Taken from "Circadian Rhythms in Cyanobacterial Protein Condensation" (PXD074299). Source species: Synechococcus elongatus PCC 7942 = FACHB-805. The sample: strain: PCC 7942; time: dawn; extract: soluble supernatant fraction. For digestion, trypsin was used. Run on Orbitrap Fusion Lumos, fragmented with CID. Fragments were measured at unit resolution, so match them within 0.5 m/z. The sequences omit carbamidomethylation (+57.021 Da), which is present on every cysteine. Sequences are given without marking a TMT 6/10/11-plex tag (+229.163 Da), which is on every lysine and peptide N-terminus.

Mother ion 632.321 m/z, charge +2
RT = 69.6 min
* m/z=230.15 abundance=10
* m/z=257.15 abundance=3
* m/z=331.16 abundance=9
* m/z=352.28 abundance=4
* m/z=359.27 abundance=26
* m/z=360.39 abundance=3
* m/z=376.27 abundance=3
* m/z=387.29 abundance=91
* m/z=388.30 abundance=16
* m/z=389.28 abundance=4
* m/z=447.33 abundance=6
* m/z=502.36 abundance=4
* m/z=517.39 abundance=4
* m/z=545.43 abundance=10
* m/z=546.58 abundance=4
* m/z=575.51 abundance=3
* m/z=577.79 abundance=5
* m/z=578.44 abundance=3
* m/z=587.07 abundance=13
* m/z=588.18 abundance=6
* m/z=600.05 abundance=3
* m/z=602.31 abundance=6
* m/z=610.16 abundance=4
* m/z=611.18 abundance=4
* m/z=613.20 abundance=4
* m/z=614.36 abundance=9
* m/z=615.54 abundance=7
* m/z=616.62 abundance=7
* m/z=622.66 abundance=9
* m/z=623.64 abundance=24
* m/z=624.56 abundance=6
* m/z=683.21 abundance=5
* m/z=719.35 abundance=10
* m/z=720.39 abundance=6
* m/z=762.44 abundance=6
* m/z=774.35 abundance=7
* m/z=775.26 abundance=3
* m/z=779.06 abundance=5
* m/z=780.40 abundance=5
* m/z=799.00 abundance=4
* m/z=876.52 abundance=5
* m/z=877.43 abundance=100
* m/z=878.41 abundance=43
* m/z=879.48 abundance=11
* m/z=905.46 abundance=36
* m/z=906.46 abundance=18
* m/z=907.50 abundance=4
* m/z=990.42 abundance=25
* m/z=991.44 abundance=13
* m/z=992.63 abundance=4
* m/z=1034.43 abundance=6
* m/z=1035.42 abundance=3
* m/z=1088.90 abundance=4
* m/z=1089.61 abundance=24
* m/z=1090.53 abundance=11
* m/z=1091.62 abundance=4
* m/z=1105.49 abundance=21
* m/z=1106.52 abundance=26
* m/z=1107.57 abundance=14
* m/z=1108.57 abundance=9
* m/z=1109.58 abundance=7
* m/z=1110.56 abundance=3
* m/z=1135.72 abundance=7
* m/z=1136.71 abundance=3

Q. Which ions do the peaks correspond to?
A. 387.29 [y3+ +LVR] | 502.36 [y4+ +D] | 719.35 [y6+ +GC] | 905.46 [y7+ +W] | 359.27 [b1+ +E] | 545.43 [b2+ +W] | 602.31 [b3+ +G] | 762.44 [b4+ +C] | 877.43 [b5+ +D] | 990.42 [b6+ +L] | 1089.61 [b7+ +V] | 257.15 [y2-NH3+] | 331.16 [a1+] | 517.39 [a2+] | 623.64 [p-H2O++] | 388.30 [y3+ 13C] | 546.58 [b2+ 13C] | 720.39 [y6+ 13C] | 878.41 [b5+ 13C] | 906.46 [y7+ 13C] | 991.44 [b6+ 13C] | 1090.53 [b7+ 13C]

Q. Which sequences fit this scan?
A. EWGCDLVR
ID confidence: 0.99